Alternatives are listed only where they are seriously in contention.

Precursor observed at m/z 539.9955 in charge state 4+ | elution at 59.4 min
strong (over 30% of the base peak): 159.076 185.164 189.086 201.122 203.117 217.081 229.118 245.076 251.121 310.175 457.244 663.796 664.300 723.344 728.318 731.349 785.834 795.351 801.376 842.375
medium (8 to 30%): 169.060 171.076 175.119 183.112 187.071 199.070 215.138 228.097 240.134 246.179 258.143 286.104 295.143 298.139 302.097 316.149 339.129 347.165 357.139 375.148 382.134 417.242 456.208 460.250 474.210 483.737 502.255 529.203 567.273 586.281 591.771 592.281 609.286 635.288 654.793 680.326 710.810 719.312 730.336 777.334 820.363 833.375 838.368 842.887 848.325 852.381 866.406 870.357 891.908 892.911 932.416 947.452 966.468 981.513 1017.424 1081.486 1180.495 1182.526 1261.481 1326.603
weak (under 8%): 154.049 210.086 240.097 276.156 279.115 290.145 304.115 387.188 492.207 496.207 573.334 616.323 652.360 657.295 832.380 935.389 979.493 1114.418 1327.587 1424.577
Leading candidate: ASSEVLDEGSTDKDHEFYK
Conf.: almost certain
Modified residues: none | Chemical formula: C92H137N23O37 | Calculated monoisotopic mass: 2155.9546 Da | Backbone bonds with an ion: 15 of 18 | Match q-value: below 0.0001 | Protein: Severin,Gelsolin-like protein 2,Gelsolin-like protein 1 (MEDL_30708, A0A8S3SJC9) | Taxon: Mytilus edulis | Residues whose order the peaks leave open: A1-S2, S3-E4, Y18-K19
Annotated peaks: y2 310.175, y3 457.244, y4 586.281, y5 723.344, y6 838.368, y7 966.468, y7^2 483.737, y8 1081.486, y9 1182.526, y9^2 591.771, y10^2 635.288, y11 1326.603, y11^2 663.796, y12^2 728.318, y13^2 785.834, y14^2 842.375, y15^2 891.908, b2 159.076, b4 375.148, b5 474.210, y6-H2O 820.363, y11-H2O^2 654.793, y12-H2O^2 719.312, y14-H2O^2 833.375, b3-H2O 228.097, b4-H2O 357.139, b5-H2O 456.208, b15-H2O^2 777.334, internal SSE-H2O 286.104, internal SEV-H2O 298.139, internal DEG 302.097, internal SSE 304.115, internal SEV 316.149, internal DHE 382.134, internal DHEF 529.203, y11^2+i 664.300

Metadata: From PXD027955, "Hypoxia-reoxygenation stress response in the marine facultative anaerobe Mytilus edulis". The specimen is from Mytilus edulis. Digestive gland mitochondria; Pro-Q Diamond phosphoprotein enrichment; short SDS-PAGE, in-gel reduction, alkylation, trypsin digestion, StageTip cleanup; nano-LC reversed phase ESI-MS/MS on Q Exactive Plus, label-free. Recorded for this sample: material: digestive gland mitochondria; extract: phosphoprotein enrichment; treatment: normoxic control. For digestion, trypsin was used.